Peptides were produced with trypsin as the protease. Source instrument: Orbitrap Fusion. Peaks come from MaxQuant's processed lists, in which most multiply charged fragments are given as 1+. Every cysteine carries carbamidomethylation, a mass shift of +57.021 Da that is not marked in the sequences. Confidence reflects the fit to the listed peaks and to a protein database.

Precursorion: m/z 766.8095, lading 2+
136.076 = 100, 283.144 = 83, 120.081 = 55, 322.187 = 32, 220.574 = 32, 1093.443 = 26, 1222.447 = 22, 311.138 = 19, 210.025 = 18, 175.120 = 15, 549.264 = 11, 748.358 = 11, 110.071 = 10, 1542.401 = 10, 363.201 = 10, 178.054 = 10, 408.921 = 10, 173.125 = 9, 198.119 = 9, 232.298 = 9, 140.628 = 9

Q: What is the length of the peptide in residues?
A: 13 residues long.

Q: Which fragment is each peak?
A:
- 175.120: y1
- 363.201: y3
- 549.264: y5
- 748.358: y7
- 1093.443: y10
- 311.138: b2
- 283.144: a2
- 120.081: immonium F
- 136.076: immonium Y

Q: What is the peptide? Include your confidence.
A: YFEDDDAQADTSR
Certainty: confident
Runners-up: -

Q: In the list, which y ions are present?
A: y1, y3, y5, y7 and y10.